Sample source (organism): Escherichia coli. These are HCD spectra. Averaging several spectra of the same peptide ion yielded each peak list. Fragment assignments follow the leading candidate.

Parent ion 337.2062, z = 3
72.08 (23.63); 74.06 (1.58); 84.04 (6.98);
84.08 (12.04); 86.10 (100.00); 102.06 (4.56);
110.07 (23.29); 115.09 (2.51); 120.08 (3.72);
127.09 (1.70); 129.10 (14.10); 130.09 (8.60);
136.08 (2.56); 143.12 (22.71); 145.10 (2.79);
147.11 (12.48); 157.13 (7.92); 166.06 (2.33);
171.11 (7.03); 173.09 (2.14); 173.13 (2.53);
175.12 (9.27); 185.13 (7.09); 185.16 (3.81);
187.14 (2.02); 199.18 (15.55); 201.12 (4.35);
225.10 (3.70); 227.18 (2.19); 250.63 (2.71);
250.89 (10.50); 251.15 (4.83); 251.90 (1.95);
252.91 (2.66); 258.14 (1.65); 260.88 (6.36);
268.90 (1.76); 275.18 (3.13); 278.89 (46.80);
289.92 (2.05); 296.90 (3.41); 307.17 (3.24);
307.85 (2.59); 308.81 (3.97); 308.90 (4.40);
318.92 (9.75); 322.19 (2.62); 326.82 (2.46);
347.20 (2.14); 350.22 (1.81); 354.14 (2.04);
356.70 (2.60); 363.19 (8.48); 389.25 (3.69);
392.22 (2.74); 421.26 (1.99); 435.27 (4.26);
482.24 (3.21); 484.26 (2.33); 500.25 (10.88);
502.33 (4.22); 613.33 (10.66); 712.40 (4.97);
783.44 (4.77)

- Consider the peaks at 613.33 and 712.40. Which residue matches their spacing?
  A gap of 99.07 fits valine (V), residue mass 99.07.

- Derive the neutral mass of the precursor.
  Multiplying (m/z − 1.00728) by 3 gives a neutral mass of 1008.597 Da.

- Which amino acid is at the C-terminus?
  Residue: lysine (K).

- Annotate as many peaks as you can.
  147.11  y1 +K
74.06  y1²⁺
363.19  y3 +SE
500.25  y4 +H
250.63  y4²⁺
613.33  y5 +I
307.17  y5²⁺
712.40  y6 +V
356.70  y6²⁺
783.44  y7 +A
392.22  y7²⁺
227.18  b2 +II
129.10  y1-H2O
130.09  y1-NH3
258.14  y2-H2O
173.09  y3-H2O²⁺
482.24  y4-H2O
199.18  a2
143.12  int. AV-CO
157.13  int. IA-CO
171.11  int. AV
185.13  int. IA
225.10  int. HS
251.15  int. IH
350.22  int. VIH
354.14  int. HSE
421.26  int. AVIH
72.08  immonium V
84.04  immonium E-H2O
84.08  immonium K-NH3
86.10  immonium L/I
102.06  immonium E
110.07  immonium H

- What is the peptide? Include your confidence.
  IIAVIHSEK
Match confidence: 0.99
Runners-up: nothing close

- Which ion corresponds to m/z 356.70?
  What appears at m/z 356.70 is y6²⁺, namely the last 6 residues (VIHSEK), charge 2+.

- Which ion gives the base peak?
  Ion: immonium L/I. m/z: 86.10. Corresponds to the immonium ion of leucine or isoleucine.

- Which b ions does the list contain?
  b2.